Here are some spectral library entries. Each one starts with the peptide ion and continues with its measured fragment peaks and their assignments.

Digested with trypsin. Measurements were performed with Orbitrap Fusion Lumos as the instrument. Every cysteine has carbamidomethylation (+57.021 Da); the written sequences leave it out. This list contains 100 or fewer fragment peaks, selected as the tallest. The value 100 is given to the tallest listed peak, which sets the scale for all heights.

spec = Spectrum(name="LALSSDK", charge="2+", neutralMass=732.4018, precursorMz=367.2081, peaks=[(101.107, 1, "imm. K"), (104.052, 1), (110.071, 8), (129.065, 1), (129.102, 30, "y1-H2O+"), (129.113, 2), (130.086, 17, "y1-NH3+"), (131.118, 2), (147.076, 2, "int. SS-CO"), (147.113, 42, "y1+"), (155.118, 3), (157.060, 4, "int. SS-H2O"), (157.133, 100, "a2+"), (173.128, 6, "int. LS-CO"), (175.071, 3, "int. SS"), (175.119, 3), (178.188, 2), (183.113, 3, "int. LS-H2O"), (185.128, 49, "b2+"), (201.123, 12, "int. LS"), (203.065, 2, "int. SD"), (209.092, 2), (216.977, 2), (221.077, 1), (226.118, 10), (234.988, 1), (244.129, 7, "y2-H2O+"), (244.155, 1), (245.112, 5, "y2-NH3+"), (254.150, 3, "int. ALS-H2O"), (262.139, 50, "y2+"), (270.144, 6), (272.087, 9, "int. SSD-H2O"), (272.159, 6, "int. ALS"), (290.097, 9, "int. SSD"), (308.106, 2), (313.150, 3), (314.133, 2), (331.160, 9, "y3-H2O+"), (341.182, 2), (349.171, 63, "y3+"), (371.164, 1), (383.157, 5), (385.170, 3), (388.178, 2), (400.181, 3), (401.165, 5), (403.183, 7, "int. LSSD"), (418.192, 14, "y4-H2O+"), (436.203, 97, "y4+"), (446.186, 2), (456.208, 2), (474.218, 3), (489.279, 1), (491.291, 1), (513.264, 2), (531.276, 8, "y5-H2O+"), (549.287, 64, "y5+"), (585.284, 2), (602.315, 8, "y6-H2O+"), (616.743, 1), (619.352, 1), (620.324, 68, "y6+")])
Reliability: 99%

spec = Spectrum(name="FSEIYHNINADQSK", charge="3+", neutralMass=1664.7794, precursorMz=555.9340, peaks=[(101.071, 1, "imm. Q"), (102.055, 2, "imm. E"), (103.054, 2), (110.071, 12, "imm. H"), (120.081, 100, "imm. F"), (129.102, 5, "y1-H2O+"), (130.086, 3, "y1-NH3+"), (136.075, 4, "imm. Y"), (147.112, 4, "y1+"), (159.091, 1), (162.091, 8), (175.119, 3), (186.087, 2, "int. NA"), (189.086, 2), (189.102, 2), (197.103, 4), (199.071, 2), (207.113, 24, "a2+"), (207.135, 1), (214.130, 4), (215.139, 5, "int. EI-CO"), (216.134, 2, "y2-H2O+"), (217.078, 8), (217.098, 4, "b2-H2O+"), (225.123, 1, "int. EI-H2O"), (229.131, 1), (229.154, 6), (234.145, 9, "y2+"), (235.107, 9, "b2+"), (242.149, 3), (243.134, 2, "int. EI"), (244.093, 2, "int. DQ"), (249.159, 1), (252.109, 3, "int. HN"), (273.135, 2, "int. YH-CO"), (284.101, 1), (299.219, 1), (301.129, 8, "int. YH"), (318.144, 1), (327.212, 4), (330.166, 6, "int. SEI"), (342.238, 2), (344.193, 5, "y3-H2O+"), (345.176, 8, "y3-NH3+"), (346.136, 4, "b3-H2O+"), (362.203, 8, "y3+"), (364.150, 2, "b3+"), (365.193, 2, "int. HNI"), (414.210, 2, "int. IYH"), (415.172, 2, "int. YHN"), (442.276, 5), (459.214, 2, "y4-H2O+"), (477.228, 6), (497.251, 1), (528.253, 2, "int. IYHN"), (539.262, 1), (543.259, 1, "int. EIYH"), (548.268, 8, "y5+"), (577.767, 2), (578.262, 2), (586.769, 2, "b10-NH3++"), (602.295, 3), (630.288, 3), (639.283, 1), (640.282, 2), (643.317, 2, "y11-NH3++"), (645.285, 2, "y6-NH3+"), (657.295, 3), (662.310, 16, "y6+"), (665.301, 2), (707.342, 7, "y12-H2O++"), (724.377, 1), (742.366, 1), (744.330, 8), (764.850, 1), (770.384, 1), (775.394, 11, "y7+"), (793.357, 1), (828.362, 2), (857.418, 4), (872.414, 2, "y8-NH3+"), (884.414, 1), (889.435, 27, "y8+"), (891.423, 2), (956.450, 2), (971.456, 1), (1009.465, 3, "y9-NH3+"), (1026.494, 44, "y9+"), (1043.484, 1), (1070.493, 1), (1157.530, 3), (1158.512, 1), (1189.560, 20, "b10+"), (1285.560, 3), (1302.641, 10, "y11+"), (1396.639, 3), (1414.659, 6), (1431.680, 13, "y12+"), (1500.699, 9, "y13-H2O+"), (1518.717, 33, "y13+")])
Reliability: 99%

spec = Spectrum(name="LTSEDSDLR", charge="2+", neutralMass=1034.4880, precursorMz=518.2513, peaks=[(125.107, 4), (142.122, 12), (152.107, 7), (161.092, 2, "int. TS-CO"), (169.133, 5), (171.076, 3, "int. TS-H2O"), (175.119, 6, "y1+"), (183.149, 4), (187.144, 30, "a2+"), (189.087, 6, "int. TS"), (197.128, 7, "b2-H2O+"), (199.071, 1, "int. SE-H2O"), (211.144, 1), (215.139, 14, "b2+"), (217.081, 3, "int. SE"), (271.176, 2, "y2-NH3+"), (284.160, 4, "b3-H2O+"), (288.203, 44, "y2+"), (332.109, 1, "int. SED"), (403.227, 2, "y3+"), (411.187, 1, "y7++"), (430.690, 1), (490.261, 16, "y4+"), (516.154, 1), (534.167, 2), (605.288, 24, "y5+"), (614.298, 2), (716.319, 3, "y6-H2O+"), (734.330, 16, "y6+"), (803.346, 5), (803.355, 2, "y7-H2O+"), (821.362, 100, "y7+"), (824.434, 9), (878.383, 2), (886.390, 10), (904.392, 4, "y8-H2O+"), (922.409, 36, "y8+"), (932.393, 7), (982.451, 1)])
Reliability: 99%